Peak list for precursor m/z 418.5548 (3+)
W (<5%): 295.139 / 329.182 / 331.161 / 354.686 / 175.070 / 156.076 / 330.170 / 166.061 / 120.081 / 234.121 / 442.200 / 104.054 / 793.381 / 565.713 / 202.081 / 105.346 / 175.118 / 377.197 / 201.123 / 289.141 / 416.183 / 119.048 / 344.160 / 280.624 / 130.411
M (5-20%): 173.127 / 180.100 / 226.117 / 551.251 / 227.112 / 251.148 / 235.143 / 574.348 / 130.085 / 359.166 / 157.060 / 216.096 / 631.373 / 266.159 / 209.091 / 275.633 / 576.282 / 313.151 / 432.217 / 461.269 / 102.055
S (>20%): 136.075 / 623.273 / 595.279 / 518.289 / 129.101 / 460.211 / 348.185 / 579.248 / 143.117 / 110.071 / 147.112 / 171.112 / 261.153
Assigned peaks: 129.101 is y1-18 | 130.085 is y1-17 | 136.075 is immonium Y | 143.117 is internal IG-28 | 147.112 is y1 | 171.112 is internal IG | 173.127 is internal LS-28 | 201.123 is internal LS | 202.081 is internal SN | 227.112 is b2-17 | 261.153 is y2 | 331.161 is y3-17 | 348.185 is y3 | 359.166 is b3 | 432.217 is a4 | 442.200 is b4-18 | 460.211 is b4 | 461.269 is y4 | 518.289 is y5 | 595.279 is a5 | 623.273 is b5 | 631.373 is y6 | 793.381 is b7
Shortlist:
* SRDTYIGLSNK: 99%
Modified residues: none | Molecular formula: C53H88N16O19 | Calculated monoisotopic mass: 1252.6412 Da | Mass error: +1.1 ppm | Intensity explained: 70% | Residues the ladder does not order: S1-D3

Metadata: The proteins were cleaved with trypsin. Instrument of acquisition: Q Exactive. These are deconvoluted peaks, so an ion of higher charge, the precursor included, can appear at its 1+ m/z.